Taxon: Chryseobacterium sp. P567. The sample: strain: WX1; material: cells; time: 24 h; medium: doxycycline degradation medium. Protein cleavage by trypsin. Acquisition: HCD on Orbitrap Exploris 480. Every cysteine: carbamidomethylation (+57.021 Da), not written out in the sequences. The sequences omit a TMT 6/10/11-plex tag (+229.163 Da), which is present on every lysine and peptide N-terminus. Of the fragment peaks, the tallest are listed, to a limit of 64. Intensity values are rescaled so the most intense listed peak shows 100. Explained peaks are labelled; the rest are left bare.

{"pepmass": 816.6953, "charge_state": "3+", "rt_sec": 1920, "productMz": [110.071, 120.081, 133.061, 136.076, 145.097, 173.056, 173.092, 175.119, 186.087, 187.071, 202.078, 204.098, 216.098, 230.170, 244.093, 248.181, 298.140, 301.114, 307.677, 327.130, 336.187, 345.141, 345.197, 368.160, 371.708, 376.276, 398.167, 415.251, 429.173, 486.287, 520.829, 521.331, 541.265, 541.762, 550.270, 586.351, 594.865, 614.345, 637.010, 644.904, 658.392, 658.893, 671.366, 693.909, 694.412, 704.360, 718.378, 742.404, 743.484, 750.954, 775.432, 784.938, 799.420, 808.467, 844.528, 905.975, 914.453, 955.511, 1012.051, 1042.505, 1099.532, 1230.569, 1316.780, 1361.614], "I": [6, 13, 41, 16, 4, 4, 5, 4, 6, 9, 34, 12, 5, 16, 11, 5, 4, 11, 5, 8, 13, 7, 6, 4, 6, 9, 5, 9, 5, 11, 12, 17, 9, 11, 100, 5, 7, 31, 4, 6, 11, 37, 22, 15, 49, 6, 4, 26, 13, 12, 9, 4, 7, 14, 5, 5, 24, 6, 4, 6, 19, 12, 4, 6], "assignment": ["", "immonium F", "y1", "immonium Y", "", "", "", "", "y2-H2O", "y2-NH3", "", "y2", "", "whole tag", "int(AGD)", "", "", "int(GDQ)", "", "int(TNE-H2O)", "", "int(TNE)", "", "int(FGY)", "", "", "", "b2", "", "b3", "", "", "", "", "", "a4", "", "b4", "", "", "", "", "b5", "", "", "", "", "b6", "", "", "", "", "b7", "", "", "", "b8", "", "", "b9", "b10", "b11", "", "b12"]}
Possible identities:
1) ANAQGAGDQGMMFGYATNETAN | 99%
PTMs: only the fixed ones
Explained intensity: 41%
Bonds covered: 13 of 21
Precursor neutral mass: 2447.064 Da
Termini: one end was not made by the enzyme